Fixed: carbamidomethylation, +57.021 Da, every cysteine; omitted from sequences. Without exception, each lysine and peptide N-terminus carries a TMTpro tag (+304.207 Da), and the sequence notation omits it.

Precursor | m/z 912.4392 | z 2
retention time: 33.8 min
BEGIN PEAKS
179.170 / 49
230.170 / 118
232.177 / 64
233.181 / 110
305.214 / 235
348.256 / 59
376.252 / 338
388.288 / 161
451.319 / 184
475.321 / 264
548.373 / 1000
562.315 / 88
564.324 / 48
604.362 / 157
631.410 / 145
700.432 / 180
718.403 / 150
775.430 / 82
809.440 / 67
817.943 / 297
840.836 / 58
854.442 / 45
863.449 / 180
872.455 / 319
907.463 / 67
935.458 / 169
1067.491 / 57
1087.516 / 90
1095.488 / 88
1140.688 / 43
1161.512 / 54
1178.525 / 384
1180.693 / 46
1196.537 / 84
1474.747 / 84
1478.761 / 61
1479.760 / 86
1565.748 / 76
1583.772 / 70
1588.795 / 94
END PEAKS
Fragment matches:
y1	451.319
y2	548.373
b1	376.252
b2	475.321
b3	604.362
b4	718.403
b5	775.430
b6	935.458
b7	1095.488
y3-H3PO4	631.410
b8-H3PO4	1178.525
a1	348.256
a6	907.463
a7	1067.491
prec-H3PO4^2	863.449
tag ion	305.214
Peptide matches:
* AVENGCCT[Phospho]PK | high, 99%
Mods: phosphorylation on T8
Formula: C60[13C]14H125N16[15N]4O26PS2
Monoisotopic mass: 1822.8604 Da
Precursor mass error: +1.9 ppm
Explained intensity: 60%
Bonds covered: 9 of 9
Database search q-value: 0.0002
Species: Homo sapiens
Observed mass: 1822.864 Da
Order taken from the database: none

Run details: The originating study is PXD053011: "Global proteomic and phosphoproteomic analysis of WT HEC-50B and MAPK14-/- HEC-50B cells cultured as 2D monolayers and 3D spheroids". The sample comes from Homo sapiens. Sample details: strain: HEC-50B; material: cells; time: 12 days culture; extract: phosphopeptides (Fe-NTA enrichment); mixed conditions: wild type and MAPK14 knockout, 2D monolayer and 3D spheroid; fraction: 1. Digested with trypsin. The mass spectrometer used was Orbitrap Exploris 480, with HCD as the fragmentation method.